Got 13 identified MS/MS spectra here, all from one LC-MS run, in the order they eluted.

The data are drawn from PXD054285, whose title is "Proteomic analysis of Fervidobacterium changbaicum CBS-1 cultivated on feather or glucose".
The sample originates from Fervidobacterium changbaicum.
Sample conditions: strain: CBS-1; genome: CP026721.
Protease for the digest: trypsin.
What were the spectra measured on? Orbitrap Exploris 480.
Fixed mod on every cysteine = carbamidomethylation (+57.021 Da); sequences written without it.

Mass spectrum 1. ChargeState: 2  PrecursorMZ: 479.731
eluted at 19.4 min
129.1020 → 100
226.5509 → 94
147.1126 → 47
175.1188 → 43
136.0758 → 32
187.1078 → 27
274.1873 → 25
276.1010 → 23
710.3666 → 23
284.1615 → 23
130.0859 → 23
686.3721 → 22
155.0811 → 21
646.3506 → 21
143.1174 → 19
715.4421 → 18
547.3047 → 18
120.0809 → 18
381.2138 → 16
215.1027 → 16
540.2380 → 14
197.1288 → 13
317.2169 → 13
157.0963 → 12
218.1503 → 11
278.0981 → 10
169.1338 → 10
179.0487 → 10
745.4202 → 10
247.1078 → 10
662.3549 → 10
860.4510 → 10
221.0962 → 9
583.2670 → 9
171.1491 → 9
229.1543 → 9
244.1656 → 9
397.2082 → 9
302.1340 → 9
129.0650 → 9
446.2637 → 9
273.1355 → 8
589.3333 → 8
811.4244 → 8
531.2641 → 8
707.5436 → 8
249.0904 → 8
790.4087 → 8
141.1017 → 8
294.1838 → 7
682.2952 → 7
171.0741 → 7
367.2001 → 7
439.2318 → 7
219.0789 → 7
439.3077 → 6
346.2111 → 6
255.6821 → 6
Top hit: M[Oxidation]TYTEAVK
P(correct): 99%
Mods: oxidation on M1 | Formula: C41H67N9O15S | Bond coverage: 6 of 7 | Source protein: Asparagine--tRNA ligase (asnS, A0ABX5QS12) | Protein's organism: Fervidobacterium changbaicum
Peak annotations:
147.1126: y1
317.2169: y3
446.2637: y4
547.3047: y5
710.3666: y6
811.4244: y7
249.0904: b2
129.1020: y1-18
130.0859: y1-17
229.1543: y2-17
397.2082: y7-18^2
221.0962: a2
302.1340: int. TEA
136.0758: imm. Y
Likely interfering peptide: VDVGGGGTVAK/2 at m/z 480.26, with b2 215.1027, y2 218.1503, y7 589.3333, y8 646.3506, y9 745.4202, y10 860.4510

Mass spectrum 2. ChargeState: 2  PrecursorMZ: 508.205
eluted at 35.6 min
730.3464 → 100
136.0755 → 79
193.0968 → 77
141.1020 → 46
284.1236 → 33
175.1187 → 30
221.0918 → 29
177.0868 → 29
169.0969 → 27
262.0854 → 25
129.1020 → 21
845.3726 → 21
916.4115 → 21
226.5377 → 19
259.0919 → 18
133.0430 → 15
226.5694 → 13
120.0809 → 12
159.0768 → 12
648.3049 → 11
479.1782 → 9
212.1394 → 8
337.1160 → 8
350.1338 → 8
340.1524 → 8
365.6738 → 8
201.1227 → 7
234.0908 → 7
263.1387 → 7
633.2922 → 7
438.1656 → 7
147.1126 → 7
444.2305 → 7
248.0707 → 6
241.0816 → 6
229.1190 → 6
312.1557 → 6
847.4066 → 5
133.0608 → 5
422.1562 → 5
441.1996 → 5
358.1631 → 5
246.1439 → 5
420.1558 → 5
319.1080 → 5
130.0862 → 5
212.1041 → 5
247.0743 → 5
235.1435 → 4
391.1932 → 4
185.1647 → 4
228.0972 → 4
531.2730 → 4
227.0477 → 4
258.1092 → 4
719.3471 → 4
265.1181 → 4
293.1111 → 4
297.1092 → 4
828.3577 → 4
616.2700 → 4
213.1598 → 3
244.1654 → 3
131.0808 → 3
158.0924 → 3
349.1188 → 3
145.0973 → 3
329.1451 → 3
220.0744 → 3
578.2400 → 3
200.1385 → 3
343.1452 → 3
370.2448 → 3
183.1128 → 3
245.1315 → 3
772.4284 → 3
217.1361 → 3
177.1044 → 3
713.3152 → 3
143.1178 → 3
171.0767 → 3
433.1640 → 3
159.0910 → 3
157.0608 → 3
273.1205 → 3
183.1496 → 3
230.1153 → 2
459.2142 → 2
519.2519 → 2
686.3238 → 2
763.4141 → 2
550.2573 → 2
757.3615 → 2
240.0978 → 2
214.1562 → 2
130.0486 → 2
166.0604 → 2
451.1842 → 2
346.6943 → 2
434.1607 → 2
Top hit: GYEEVTCSA
P(correct): 98%
Mods: only the fixed ones | Formula: C41H62N10O18S | Bond coverage: 6 of 8 | Source protein: Pyruvate synthase (CBS1_03525, A0ABX5QQZ5) | Protein's organism: Fervidobacterium changbaicum
Peak annotations:
177.0868: y2
337.1160: y3
438.1656: y4
221.0918: b2
350.1338: b3
479.1782: b4
578.2400: b5
159.0768: y2-18
319.1080: y3-18
420.1558: y4-18
193.0968: a2
451.1842: a4
340.1524: int. EEV-18
349.1188: int. TCS
358.1631: int. EEV
422.1562: int. YEE
133.0430: imm. C(cam)
136.0755: imm. Y

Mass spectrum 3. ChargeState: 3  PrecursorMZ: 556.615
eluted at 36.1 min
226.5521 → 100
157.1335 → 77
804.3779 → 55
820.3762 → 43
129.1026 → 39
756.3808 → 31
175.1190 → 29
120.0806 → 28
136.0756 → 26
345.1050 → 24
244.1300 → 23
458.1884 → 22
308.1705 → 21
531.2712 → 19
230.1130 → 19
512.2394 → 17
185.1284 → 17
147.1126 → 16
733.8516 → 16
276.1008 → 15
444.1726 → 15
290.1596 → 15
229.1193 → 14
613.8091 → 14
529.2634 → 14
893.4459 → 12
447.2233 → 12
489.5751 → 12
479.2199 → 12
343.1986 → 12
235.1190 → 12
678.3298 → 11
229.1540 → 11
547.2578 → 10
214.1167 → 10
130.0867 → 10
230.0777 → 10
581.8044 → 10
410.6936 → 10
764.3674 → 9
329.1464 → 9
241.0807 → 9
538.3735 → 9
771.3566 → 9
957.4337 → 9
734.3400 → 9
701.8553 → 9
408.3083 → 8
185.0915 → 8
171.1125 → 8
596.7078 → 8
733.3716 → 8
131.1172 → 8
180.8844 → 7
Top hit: ALQEVGIHPTHM[Oxidation]YR
P(correct): 90%
Mods: oxidation on M12 | Formula: C73H114N22O21S | Bond coverage: 6 of 13 | Source protein: Peptide ABC transporter ATP-binding protein (CBS1_10015, A0ABX5QU85) | Protein's organism: Fervidobacterium changbaicum
Peak annotations:
175.1190: y1
820.3762: y6
410.6936: y6^2
957.4337: y7
479.2199: y7^2
613.8091: y10^2
678.3298: y11^2
185.1284: b2
756.3808: y6-64
447.2233: y7-64^2
733.8516: y12-17^2
157.1335: a2
308.1705: int. GIH
136.0756: imm. Y

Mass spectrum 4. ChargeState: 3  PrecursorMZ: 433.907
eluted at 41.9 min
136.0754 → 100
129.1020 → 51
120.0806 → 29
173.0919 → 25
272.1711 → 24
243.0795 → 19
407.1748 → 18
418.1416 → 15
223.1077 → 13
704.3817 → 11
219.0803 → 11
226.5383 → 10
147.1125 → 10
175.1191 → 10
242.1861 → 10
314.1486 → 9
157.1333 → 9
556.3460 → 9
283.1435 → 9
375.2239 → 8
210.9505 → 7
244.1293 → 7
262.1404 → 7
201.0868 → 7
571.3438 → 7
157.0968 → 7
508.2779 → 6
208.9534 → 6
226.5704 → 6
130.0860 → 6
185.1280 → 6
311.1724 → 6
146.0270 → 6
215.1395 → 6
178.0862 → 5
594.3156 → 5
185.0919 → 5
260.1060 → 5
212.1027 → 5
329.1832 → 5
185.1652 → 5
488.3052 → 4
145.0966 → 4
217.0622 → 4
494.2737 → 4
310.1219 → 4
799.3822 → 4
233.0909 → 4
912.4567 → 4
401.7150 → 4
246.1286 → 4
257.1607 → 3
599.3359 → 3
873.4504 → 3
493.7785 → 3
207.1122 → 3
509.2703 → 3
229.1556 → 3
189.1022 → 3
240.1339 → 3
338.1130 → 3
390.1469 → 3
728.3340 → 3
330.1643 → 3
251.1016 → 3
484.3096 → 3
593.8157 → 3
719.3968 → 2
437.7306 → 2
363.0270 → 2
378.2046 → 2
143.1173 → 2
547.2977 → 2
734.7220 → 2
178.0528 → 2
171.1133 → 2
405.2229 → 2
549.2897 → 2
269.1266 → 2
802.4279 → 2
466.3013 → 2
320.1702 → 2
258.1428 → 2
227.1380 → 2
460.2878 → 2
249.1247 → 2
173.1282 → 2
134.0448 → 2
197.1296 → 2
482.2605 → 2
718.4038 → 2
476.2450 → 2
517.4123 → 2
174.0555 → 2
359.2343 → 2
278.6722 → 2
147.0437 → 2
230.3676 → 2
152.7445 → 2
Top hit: LAELAHNYLQK
P(correct): 99%
Mods: none | Formula: C59H94N16O17 | Bond coverage: 7 of 10 | Source protein: Single-stranded DNA-binding protein (CBS1_09295, A0AAE6CEF3) | Protein's organism: Fervidobacterium changbaicum
Peak annotations:
147.1125: y1
802.4279: y6
401.7150: y6^2
873.4504: y7
493.7785: y8^2
593.8157: y10^2
185.1280: b2
912.4567: b8
129.1020: y1-18
130.0860: y1-17
257.1607: y2-18
258.1428: y2-17
549.2897: y9-18^2
157.1333: a2
136.0754: imm. Y

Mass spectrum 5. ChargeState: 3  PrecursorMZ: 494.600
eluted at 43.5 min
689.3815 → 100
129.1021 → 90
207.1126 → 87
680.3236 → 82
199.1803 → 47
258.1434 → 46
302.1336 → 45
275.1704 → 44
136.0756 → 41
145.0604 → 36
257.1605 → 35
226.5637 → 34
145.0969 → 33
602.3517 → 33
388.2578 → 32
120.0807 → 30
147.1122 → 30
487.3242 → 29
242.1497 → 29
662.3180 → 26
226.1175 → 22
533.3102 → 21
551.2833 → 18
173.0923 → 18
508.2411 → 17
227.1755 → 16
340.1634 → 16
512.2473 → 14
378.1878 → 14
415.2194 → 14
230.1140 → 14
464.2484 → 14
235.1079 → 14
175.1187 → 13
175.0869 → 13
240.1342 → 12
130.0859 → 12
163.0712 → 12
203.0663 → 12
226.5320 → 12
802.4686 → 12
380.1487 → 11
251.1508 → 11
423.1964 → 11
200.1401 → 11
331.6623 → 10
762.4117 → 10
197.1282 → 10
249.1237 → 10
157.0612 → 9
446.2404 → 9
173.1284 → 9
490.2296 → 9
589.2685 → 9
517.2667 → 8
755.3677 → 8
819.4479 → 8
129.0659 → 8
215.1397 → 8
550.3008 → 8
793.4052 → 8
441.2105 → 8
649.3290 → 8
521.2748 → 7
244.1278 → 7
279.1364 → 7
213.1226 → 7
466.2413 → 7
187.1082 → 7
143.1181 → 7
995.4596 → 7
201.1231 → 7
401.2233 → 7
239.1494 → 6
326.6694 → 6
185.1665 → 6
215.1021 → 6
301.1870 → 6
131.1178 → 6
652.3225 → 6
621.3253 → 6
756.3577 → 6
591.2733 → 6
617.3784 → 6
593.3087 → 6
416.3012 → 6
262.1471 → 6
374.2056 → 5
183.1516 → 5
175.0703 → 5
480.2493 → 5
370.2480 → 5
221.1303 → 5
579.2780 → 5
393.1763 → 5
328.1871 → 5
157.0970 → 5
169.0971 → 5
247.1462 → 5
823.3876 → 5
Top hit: TAKYSEISDVIQK
P(correct): 99%
Mods: none | Formula: C65H108N16O23 | Bond coverage: 11 of 12 | Source protein: ABC transporter substrate-binding protein (CBS1_00235, A0ABX5QVM0) | Protein's organism: Fervidobacterium changbaicum
Peak annotations:
147.1122: y1
275.1704: y2
388.2578: y3
487.3242: y4
602.3517: y5
689.3815: y6
802.4686: y7
173.0923: b2
301.1870: b3
464.2484: b4
551.2833: b5
680.3236: b6
793.4052: b7
995.4596: b9
129.1021: y1-18
130.0859: y1-17
257.1605: y2-18
258.1434: y2-17
446.2404: b4-18
662.3180: b6-18
331.6623: b6-18^2
145.0969: a2
302.1336: int. SDV
328.1871: int. DVI
415.2194: int. ISDV
508.2411: int. KYSE
136.0756: imm. Y

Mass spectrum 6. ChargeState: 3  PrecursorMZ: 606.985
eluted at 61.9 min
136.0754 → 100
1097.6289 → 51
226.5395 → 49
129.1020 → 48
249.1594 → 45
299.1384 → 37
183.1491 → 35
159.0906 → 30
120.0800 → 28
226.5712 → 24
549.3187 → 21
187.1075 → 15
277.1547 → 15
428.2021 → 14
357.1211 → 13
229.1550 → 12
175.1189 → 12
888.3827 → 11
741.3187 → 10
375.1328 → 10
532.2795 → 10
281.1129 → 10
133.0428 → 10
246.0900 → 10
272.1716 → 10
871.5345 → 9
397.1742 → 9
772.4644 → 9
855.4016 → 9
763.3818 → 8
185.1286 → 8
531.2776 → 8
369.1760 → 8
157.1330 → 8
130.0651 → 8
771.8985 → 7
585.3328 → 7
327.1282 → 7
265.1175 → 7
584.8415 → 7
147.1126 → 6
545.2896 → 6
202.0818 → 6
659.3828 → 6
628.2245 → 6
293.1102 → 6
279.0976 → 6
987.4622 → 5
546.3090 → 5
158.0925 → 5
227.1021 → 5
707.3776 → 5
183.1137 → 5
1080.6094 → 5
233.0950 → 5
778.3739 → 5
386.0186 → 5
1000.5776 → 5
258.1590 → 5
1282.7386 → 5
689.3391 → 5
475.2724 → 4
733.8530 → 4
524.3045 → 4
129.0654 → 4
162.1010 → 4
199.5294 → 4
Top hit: LYEMNAPEVIIRNEK
P(correct): 99%
Mods: none | Formula: C80H131N21O25S | Bond coverage: 9 of 14 | Source protein: DNA-directed RNA polymerase subunit beta' (rpoC, A0ABX5QT54) | Protein's organism: Fervidobacterium changbaicum
Peak annotations:
147.1126: y1
659.3828: y5
772.4644: y6
871.5345: y7
1000.5776: y8
1097.6289: y9
549.3187: y9^2
584.8415: y10^2
707.3776: y12^2
771.8985: y13^2
277.1547: b2
129.1020: y1-18
1080.6094: y9-17
249.1594: a2
357.1211: int. EMN-18
375.1328: int. EMN
136.0754: imm. Y

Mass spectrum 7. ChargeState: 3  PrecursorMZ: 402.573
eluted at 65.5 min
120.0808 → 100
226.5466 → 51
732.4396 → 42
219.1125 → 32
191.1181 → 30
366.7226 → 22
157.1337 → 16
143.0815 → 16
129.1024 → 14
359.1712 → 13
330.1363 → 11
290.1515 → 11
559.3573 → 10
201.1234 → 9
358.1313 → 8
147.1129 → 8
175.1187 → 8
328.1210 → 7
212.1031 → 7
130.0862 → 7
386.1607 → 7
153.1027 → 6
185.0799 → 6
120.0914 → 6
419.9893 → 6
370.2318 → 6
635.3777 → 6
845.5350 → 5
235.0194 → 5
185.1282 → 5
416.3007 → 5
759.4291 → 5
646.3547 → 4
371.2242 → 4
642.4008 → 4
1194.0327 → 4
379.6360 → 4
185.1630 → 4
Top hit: AAFALPNFVKK
P(correct): 99%
Mods: none | Formula: C59H92N14O13 | Bond coverage: 6 of 10 | Source protein: Polyamine aminopropyltransferase (speE, A0ABX5QSI4) | Protein's organism: Fervidobacterium changbaicum
Peak annotations:
147.1129: y1
635.3777: y5
732.4396: y6
366.7226: y6^2
845.5350: y7
143.0815: b2
290.1515: b3
129.1024: y1-18
130.0862: y1-17
157.1337: int. AL-28
185.1282: int. AL
191.1181: int. AF-28
212.1031: int. PN
219.1125: int. AF
359.1712: int. PNF
120.0808: imm. F

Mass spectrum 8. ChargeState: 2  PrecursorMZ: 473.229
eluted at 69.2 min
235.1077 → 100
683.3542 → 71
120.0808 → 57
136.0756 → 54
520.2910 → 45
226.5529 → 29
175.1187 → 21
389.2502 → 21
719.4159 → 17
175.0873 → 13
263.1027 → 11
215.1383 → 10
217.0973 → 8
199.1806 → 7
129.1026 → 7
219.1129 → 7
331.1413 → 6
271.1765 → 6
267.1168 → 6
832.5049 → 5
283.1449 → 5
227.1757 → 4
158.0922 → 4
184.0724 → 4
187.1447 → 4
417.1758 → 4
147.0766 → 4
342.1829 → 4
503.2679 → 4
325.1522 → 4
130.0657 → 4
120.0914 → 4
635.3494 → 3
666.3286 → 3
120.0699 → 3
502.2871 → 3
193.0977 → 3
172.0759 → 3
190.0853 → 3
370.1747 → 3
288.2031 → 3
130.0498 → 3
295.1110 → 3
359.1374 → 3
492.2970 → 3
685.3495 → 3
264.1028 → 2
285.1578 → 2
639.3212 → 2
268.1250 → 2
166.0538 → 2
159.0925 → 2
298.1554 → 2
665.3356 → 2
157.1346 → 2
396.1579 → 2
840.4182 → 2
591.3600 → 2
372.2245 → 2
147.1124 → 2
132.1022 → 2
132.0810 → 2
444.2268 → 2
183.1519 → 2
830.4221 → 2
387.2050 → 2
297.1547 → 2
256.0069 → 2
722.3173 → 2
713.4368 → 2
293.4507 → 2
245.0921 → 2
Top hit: DFYMTLR
P(correct): 99%
Mods: none | Formula: C43H64N10O12S | Bond coverage: 6 of 6 | Source protein: Glutamate--tRNA ligase (gltX, A0ABX5QQB2) | Protein's organism: Fervidobacterium changbaicum
Peak annotations:
175.1187: y1
288.2031: y2
389.2502: y3
520.2910: y4
683.3542: y5
342.1829: y5^2
830.4221: y6
263.1027: b2
158.0922: y1-17
271.1765: y2-17
372.2245: y3-17
503.2679: y4-17
666.3286: y5-17
245.0921: b2-18
235.1077: a2
187.1447: int. TL-28
215.1383: int. TL
267.1168: int. YM-28
295.1110: int. YM
396.1579: int. YMT
120.0808: imm. F
136.0756: imm. Y

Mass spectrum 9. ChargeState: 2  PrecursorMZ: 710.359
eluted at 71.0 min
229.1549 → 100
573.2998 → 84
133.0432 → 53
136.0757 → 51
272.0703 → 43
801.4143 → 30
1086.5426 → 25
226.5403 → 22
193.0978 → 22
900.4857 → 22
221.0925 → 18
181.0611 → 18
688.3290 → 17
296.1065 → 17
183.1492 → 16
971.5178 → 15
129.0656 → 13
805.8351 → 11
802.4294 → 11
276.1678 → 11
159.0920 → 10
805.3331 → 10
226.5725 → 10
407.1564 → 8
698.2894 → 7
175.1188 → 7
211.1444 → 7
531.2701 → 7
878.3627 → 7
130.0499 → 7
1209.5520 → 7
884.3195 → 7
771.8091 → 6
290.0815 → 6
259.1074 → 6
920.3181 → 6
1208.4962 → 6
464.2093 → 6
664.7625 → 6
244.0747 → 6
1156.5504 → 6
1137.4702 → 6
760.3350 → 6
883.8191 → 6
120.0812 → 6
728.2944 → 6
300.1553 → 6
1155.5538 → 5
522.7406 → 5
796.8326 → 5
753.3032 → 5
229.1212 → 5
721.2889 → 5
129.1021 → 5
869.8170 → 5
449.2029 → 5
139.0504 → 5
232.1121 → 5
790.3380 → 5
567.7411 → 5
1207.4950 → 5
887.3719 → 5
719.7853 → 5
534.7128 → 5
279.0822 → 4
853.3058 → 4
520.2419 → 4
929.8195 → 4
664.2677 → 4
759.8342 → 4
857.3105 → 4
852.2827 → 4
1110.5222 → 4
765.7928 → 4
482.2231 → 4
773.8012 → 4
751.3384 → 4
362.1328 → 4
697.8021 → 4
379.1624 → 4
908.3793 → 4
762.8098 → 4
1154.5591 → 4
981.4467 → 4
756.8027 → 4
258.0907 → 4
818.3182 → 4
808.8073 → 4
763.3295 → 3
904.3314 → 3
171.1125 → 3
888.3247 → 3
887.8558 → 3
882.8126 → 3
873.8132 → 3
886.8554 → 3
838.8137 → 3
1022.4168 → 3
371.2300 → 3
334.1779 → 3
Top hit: GYIDAVIDPAETR
P(correct): 99%
Mods: none | Formula: C62H98N16O22 | Bond coverage: 9 of 12 | Source protein: Methylmalonyl-CoA carboxyltransferase (CBS1_05640, A0AAE5XBQ1) | Protein's organism: Fervidobacterium changbaicum
Peak annotations:
175.1188: y1
276.1678: y2
573.2998: y5
688.3290: y6
801.4143: y7
900.4857: y8
971.5178: y9
1086.5426: y10
221.0925: b2
334.1779: b3
449.2029: b4
520.2419: b5
193.0978: a2
300.1553: int. IDA
136.0757: imm. Y

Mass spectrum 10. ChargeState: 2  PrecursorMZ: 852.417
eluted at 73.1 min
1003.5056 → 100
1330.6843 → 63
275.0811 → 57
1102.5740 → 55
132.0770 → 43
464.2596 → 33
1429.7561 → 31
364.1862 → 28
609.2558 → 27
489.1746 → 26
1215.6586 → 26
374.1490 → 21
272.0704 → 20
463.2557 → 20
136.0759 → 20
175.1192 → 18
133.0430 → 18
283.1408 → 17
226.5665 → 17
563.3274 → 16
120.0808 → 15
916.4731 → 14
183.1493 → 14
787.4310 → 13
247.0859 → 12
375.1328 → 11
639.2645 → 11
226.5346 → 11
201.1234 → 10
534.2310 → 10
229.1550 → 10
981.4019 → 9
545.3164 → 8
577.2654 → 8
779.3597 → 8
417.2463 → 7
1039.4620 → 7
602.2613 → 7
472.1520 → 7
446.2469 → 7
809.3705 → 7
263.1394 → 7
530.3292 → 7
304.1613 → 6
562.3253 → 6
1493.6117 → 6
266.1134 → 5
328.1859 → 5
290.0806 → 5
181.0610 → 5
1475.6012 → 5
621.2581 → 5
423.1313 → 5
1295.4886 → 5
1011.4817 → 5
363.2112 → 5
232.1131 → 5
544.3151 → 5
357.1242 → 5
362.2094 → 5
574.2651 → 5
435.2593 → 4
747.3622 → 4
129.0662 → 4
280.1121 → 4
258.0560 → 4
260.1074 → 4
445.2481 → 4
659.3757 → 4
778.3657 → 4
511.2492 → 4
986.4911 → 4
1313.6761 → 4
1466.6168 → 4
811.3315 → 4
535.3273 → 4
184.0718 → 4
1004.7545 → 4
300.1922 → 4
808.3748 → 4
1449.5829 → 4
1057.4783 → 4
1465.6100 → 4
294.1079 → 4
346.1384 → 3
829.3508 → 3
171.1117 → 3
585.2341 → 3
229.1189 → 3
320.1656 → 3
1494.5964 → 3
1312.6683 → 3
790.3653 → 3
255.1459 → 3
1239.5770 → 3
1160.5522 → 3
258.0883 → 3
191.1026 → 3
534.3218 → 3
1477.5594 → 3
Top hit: NCVDLVSEQELLER
P(correct): 99%
Mods: only the fixed ones | Formula: C70H118N20O27S | Bond coverage: 12 of 13 | Source protein: Tyrosine--tRNA ligase (tyrS, A0ABX5QT31) | Protein's organism: Fervidobacterium changbaicum
Peak annotations:
175.1192: y1
304.1613: y2
417.2463: y3
530.3292: y4
659.3757: y5
787.4310: y6
916.4731: y7
1003.5056: y8
1102.5740: y9
1215.6586: y10
1330.6843: y11
1429.7561: y12
275.0811: b2
374.1490: b3
489.1746: b4
602.2613: b5
1312.6683: y11-18
258.0560: b2-17
357.1242: b3-17
472.1520: b4-17
585.2341: b5-17
247.0859: a2
574.2651: a5
201.1234: int. DL-28
229.1189: int. DL
232.1131: int. CV-28
260.1074: int. CV
300.1922: int. LVS
328.1859: int. VDL
375.1328: int. CVD
133.0430: imm. C(cam)
1313.6761: y11-18 13C

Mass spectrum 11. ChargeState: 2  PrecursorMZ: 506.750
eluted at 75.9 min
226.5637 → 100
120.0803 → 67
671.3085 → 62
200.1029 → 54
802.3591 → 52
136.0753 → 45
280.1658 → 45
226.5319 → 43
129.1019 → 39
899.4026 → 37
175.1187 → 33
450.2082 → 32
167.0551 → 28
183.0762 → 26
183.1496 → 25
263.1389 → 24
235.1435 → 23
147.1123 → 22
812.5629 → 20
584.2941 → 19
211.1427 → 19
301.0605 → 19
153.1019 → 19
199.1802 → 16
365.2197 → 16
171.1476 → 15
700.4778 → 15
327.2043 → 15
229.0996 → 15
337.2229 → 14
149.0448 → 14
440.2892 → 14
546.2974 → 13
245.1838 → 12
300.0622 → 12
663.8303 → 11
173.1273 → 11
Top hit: LPMSFFDR
P(correct): 98%
Mods: none | Formula: C47H69N11O12S | Bond coverage: 5 of 7 | Source protein: ABC transporter ATP-binding protein (CBS1_03220, A0ABX5QUZ8) | Protein's organism: Fervidobacterium changbaicum
Peak annotations:
175.1187: y1
584.2941: y4
671.3085: y5
802.3591: y6
899.4026: y7
450.2082: y7^2
211.1427: b2
183.1496: a2
120.0803: imm. F

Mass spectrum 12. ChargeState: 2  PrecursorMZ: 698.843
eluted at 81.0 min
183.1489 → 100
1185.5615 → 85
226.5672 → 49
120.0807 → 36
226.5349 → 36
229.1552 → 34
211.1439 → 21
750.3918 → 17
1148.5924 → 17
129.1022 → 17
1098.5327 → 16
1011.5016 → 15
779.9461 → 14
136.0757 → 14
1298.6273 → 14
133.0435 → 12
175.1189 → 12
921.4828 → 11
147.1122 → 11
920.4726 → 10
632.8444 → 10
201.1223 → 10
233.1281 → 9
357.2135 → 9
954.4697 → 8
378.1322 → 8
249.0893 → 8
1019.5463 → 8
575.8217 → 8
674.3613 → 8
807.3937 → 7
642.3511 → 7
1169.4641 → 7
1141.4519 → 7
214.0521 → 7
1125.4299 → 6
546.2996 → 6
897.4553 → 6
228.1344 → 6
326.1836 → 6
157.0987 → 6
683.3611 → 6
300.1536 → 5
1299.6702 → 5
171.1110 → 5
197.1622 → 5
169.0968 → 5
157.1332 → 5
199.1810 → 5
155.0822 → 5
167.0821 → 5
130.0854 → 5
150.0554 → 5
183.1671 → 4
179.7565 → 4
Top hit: TM[Oxidation]EVLQDLFER
P(correct): 90%
Mods: oxidation on M2 | Formula: C60H97N15O21S | Bond coverage: 5 of 10 | Source protein: Reverse gyrase (rgy, A0ABX5QV74) | Protein's organism: Fervidobacterium changbaicum
Peak annotations:
175.1189: y1
807.3937: y6
920.4726: y7
1019.5463: y8
1148.5924: y9
249.0893: b2
378.1322: b3
546.2996: y4-18
120.0807: imm. F
921.4828: y7 13C

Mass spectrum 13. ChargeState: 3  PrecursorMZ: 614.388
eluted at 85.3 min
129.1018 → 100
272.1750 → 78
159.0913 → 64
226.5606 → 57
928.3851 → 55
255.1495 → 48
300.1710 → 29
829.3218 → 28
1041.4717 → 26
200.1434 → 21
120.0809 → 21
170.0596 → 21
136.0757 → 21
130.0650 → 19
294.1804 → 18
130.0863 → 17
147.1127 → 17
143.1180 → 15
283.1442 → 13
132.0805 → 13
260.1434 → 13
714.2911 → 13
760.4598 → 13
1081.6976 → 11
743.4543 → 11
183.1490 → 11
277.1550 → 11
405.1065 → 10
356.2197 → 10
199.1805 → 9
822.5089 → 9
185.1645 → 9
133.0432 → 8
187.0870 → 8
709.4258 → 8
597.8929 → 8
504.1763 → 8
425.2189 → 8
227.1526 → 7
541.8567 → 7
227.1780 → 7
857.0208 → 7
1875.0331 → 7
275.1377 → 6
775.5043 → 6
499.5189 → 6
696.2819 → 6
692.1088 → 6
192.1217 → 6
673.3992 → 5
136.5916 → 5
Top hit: KYLLELPLKADIALIK
P(correct): 90%
Mods: none | Formula: C89H153N19O22 | Bond coverage: 5 of 15 | Source protein: Acetate CoA-transferase subunit alpha (CBS1_00055, A0ABX5QPI7) | Protein's organism: Fervidobacterium changbaicum
Peak annotations:
147.1127: y1
1081.6976: y10
597.8929: y11^2
775.5043: y14^2
857.0208: y15^2
760.4598: b6
129.1018: y1-18
130.0863: y1-17
275.1377: b2-17
136.0757: imm. Y